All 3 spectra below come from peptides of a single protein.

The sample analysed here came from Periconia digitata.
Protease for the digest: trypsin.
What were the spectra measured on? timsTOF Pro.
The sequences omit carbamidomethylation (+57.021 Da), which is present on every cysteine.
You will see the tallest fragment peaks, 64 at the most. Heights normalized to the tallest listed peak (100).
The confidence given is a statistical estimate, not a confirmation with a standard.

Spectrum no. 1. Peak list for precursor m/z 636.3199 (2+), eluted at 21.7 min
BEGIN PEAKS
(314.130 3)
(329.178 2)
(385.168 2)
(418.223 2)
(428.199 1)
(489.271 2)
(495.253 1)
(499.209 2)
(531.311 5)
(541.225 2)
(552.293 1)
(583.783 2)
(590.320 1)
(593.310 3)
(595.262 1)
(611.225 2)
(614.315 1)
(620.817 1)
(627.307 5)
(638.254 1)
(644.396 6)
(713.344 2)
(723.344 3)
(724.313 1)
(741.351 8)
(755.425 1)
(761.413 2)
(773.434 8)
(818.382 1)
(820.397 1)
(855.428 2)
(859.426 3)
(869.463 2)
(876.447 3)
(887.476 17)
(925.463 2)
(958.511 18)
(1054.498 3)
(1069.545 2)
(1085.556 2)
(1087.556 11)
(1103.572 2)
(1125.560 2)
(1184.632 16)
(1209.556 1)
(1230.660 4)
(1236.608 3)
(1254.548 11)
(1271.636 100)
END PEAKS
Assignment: SPEANEILAEAK (high)
Annotated peaks: 418.223 [y4] | 531.311 [y5] | 644.396 [y6] | 773.434 [y7] | 887.476 [y8] | 958.511 [y9] | 1087.556 [y10] | 1184.632 [y11] | 314.130 [b3] | 385.168 [b4] | 499.209 [b5] | 741.351 [b7] | 925.463 [b9] | 1054.498 [b10] | 1125.560 [b11] | 329.178 [y3-H2O] | 755.425 [y7-H2O] | 869.463 [y8-H2O] | 1069.545 [y10-H2O] | 611.225 [b6-NH3] | 723.344 [b7-H2O] | 724.313 [b7-NH3] | 713.344 [a7] | 627.307 [precursor-H2O 2+] | 1271.636 [precursor] | 541.225 [int. PEANE]

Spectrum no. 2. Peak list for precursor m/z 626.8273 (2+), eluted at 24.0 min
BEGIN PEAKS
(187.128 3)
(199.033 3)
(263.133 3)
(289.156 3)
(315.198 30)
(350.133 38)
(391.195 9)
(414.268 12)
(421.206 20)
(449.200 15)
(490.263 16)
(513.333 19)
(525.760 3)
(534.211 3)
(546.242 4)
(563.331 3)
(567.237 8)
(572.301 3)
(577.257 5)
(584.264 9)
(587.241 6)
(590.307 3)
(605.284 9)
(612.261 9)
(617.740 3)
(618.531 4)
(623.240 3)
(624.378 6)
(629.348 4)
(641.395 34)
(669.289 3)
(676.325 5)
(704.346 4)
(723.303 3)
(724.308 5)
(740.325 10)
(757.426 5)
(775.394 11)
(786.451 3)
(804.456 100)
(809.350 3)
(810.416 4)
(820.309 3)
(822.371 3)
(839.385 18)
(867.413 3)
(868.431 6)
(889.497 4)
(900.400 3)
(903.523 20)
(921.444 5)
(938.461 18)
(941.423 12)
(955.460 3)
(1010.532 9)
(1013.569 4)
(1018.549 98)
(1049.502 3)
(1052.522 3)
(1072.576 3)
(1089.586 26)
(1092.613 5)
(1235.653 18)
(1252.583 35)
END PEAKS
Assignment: YADVYQVVPAK (high)
Annotated peaks: 315.198 [y3] | 414.268 [y4] | 513.333 [y5] | 641.395 [y6] | 804.456 [y7] | 903.523 [y8] | 1018.549 [y9] | 1089.586 [y10] | 350.133 [b3] | 449.200 [b4] | 612.261 [b5] | 740.325 [b6] | 839.385 [b7] | 938.461 [b8] | 723.303 [b6-NH3] | 822.371 [b7-NH3] | 421.206 [a4] | 584.264 [a5] | 391.195 [int. VYQ] | 490.263 [int. VYQV]

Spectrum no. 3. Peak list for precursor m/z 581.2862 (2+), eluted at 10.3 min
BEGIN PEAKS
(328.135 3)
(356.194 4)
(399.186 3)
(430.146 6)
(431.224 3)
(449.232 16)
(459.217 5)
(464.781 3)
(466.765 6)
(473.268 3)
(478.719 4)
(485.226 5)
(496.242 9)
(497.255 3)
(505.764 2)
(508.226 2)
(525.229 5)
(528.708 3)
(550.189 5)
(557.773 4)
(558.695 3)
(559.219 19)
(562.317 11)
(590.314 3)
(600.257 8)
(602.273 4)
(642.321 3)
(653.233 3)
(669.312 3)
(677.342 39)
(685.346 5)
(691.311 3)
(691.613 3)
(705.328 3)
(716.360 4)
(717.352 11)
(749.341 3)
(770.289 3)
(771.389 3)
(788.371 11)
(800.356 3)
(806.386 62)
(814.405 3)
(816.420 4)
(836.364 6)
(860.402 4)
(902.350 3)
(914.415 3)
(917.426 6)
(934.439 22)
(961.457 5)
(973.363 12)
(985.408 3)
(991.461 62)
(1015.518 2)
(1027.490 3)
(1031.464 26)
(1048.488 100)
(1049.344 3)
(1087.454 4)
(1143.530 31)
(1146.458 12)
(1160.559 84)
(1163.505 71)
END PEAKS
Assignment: IGGQEDISNTK (high)
Annotated peaks: 449.232 [y4] | 562.317 [y5] | 677.342 [y6] | 806.386 [y7] | 934.439 [y8] | 991.461 [y9] | 496.242 [y9 2+] | 1048.488 [y10] | 356.194 [b4] | 485.226 [b5] | 600.257 [b6] | 914.415 [b9] | 431.224 [y4-H2O] | 788.371 [y7-H2O] | 917.426 [y8-NH3] | 459.217 [y8-NH3 2+] | 1031.464 [y10-NH3]

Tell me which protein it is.
phosphoserine transaminase (PDIGIT_LOCUS7064, A0A9W4XQR0).

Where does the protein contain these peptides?
SPEANEILAEAK (46-57), IGGQEDISNTK (324-334), YADVYQVVPAK (345-355).

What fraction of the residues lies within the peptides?
In residues: 34 of 425, or 8%.